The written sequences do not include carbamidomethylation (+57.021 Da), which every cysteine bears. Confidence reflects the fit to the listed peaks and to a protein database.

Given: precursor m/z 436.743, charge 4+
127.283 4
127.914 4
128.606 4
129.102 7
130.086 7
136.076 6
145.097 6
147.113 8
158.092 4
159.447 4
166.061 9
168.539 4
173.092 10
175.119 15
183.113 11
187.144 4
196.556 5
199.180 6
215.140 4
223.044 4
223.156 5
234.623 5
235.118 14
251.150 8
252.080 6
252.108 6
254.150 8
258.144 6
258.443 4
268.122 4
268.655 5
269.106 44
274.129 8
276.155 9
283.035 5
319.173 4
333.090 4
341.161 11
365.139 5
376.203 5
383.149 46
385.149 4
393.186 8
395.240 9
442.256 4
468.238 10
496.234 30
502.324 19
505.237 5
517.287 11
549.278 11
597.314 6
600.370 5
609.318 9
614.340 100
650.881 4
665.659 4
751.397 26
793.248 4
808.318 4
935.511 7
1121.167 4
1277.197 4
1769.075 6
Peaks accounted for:
mz,ion
175.12,y(1)
517.29,y(4)
614.34,y(5)
751.40,y(6)
376.20,y(6)^2+
935.51,y(8)
269.11,b(2)
383.15,b(3)
496.23,b(4)
609.32,b(5)
158.09,y(1)-17
442.26,y(3)-18
597.31,y(5)-17
365.14,b(3)-18
468.24,a(4)
145.10,int(TA-28)
173.09,int(TA)
223.16,int(IH-28)
235.12,int(HP)
251.15,int(IH)
252.11,int(HN)
341.16,int(PGW)
Putative peptide: MHNILVTAIHPGWVR
ID confidence: secure, 99%
Molecular formula: C80H126N24O18S | Calculated monoisotopic mass: 1742.9403 Da | Explained intensity: 61% | Cleavages seen: 9 of 14 | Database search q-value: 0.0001 | Protein's organism: Sparus aurata | Residues whose order the peaks leave open: M1-H2, V6-T7, A8-I9, G12-V14

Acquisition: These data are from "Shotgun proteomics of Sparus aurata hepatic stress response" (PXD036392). The sample was obtained from Sparus aurata. Conditions of this sample: material: liver; trial: overcrowding; time: 54 days. Digest: trypsin. What were the spectra measured on? Q Exactive.